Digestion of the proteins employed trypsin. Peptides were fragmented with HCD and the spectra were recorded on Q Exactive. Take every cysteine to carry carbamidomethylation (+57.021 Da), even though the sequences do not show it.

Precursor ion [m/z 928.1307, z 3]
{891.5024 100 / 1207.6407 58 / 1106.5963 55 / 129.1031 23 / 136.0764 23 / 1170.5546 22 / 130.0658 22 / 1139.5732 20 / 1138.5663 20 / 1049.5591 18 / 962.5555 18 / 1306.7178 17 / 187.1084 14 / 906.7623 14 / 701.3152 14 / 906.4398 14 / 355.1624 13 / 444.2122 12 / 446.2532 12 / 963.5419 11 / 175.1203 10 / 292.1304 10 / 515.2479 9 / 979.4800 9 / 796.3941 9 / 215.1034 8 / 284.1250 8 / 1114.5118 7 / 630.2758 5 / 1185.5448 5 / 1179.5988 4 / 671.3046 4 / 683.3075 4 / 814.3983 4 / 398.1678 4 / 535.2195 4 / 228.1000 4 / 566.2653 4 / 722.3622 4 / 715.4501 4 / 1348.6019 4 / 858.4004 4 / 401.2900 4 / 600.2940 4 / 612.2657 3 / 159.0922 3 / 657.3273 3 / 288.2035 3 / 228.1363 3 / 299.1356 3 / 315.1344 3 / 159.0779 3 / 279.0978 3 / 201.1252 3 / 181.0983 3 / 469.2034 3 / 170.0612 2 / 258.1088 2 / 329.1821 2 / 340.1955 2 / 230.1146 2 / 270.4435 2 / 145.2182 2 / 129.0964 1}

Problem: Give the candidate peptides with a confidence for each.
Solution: {"DVSAAADALGNEAYQVTGSAPTYEILR": 0.90}

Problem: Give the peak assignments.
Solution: y7 891.50, y11 1207.64, y10 1106.60, imm Y 136.08, y9 1049.56, y12 1306.72, a2 187.11, b8 701.32, b4-H2O 355.16, b5 444.21, y7++ 446.25, y1 175.12, int. YQ 292.13, b6 515.25, b9-H2O 796.39, b2 215.10, b3-H2O 284.13, b12 1114.51, b7 630.28, b13 1185.54, b8-H2O 683.31, b9 814.40, b14 1348.60, y3 401.29, b7-H2O 612.27, y2 288.20, int. QV 228.14, int. NEA 315.13, int. SA 159.08, int. VT 201.13, int. AAD 258.11, int. QVT 329.18, int. SAA 230.11

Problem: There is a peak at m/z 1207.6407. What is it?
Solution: At m/z 1207.6407: y11, corresponding to the last 11 residues (TGSAPTYEILR), charge 1+.